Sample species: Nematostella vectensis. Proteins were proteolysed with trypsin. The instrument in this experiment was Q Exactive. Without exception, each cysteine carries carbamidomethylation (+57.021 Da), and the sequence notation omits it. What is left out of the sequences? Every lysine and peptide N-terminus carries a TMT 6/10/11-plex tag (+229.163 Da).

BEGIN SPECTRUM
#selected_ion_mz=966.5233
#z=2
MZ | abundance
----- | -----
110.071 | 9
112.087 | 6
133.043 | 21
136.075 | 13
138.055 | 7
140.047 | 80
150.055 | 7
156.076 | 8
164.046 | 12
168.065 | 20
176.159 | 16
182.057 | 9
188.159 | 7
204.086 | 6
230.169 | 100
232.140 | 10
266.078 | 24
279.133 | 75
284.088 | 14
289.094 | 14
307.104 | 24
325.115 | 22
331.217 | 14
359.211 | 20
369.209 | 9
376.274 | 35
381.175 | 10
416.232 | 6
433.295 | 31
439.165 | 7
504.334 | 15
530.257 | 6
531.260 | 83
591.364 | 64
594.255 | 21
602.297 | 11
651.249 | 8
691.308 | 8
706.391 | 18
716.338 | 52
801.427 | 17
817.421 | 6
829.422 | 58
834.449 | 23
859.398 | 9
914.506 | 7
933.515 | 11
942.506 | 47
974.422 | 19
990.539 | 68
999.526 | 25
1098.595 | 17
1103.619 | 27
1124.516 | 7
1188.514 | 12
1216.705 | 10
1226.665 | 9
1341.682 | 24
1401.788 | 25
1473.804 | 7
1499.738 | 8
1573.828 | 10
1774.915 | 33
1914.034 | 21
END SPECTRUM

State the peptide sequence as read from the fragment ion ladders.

The precursor appears at m/z 966.5233 with charge 2+; its neutral mass is 1931.032 Da.

Stepping through the y ions from the C-terminus, beginning from water plus a proton (19.018):
y1 376.274: +357.256 = K(+229.16)
y2 433.295: +57.021 = G
y3 504.334: +71.039 = A
y4 591.364: +87.030 = S
y5 706.391: +115.027 = D
y6 834.449: +128.058 = Q
y7 933.515: +99.066 = V
y8 990.539: +57.024 = G
y9 1103.619: +113.080 = L/I
y10 1216.705: +113.086 = L/I
y12 1401.788: +185.083 = a gap that fits A + N, or G + Q (order open)
y14 1573.828: +172.040 = a gap that fits D + G (order open)
Subtract the last y ion from the whole peptide (MH+): 358.21 = E with the terminal +229.16

b ions in order from the N-terminus, measured from a proton (1.007):
b1 359.211: +358.204 = E with the terminal +229.16
b2 416.232: +57.021 = G
b3 531.260: +115.028 = D
b4 602.297: +71.037 = A
b5 716.338: +114.041 = N
b6 829.422: +113.084 = L/I
b7 942.506: +113.084 = L/I
b8 999.526: +57.020 = G
b9 1098.595: +99.069 = V
b11 1341.682: +243.087 = a gap that fits D + Q, or E + N, or G + W (order open)
b13 1499.738: +158.056 = a gap that fits A + S, or G + T (order open)
Gap between the last b ion and the whole peptide (MH+, less water): 414.29 = a gap that fits G + K(+229.16) (order open)

The matching sequence is EGDANLIGVQDSAGK, which has a calculated mass of 1931.037 Da. The steps do not tell L from I, so the letters chosen there are not shown by the ladders.

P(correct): 99%
Identified fragments: 230.169 [cleaved tag] | 531.260 [b3] | 990.539 [y8] | 591.364 [y4] | 829.422 [b6] | 716.338 [b5] | 942.506 [b7] | 376.274 [y1] | 433.295 [y2] | 1103.619 [y9] | 1401.788 [y12] | 999.526 [b8] | 1341.682 [b11] | 834.449 [y6] | 359.211 [b1] | 706.391 [y5] | 1098.595 [b9] | 801.427 [a6] | 504.334 [y3] | 331.217 [a1] | 933.515 [y7] | 602.297 [b4] | 1216.705 [y10] | 1573.828 [y14] | 1499.738 [b13] | 914.506 [a7] | 817.421 [y6-NH3] | 416.232 [b2]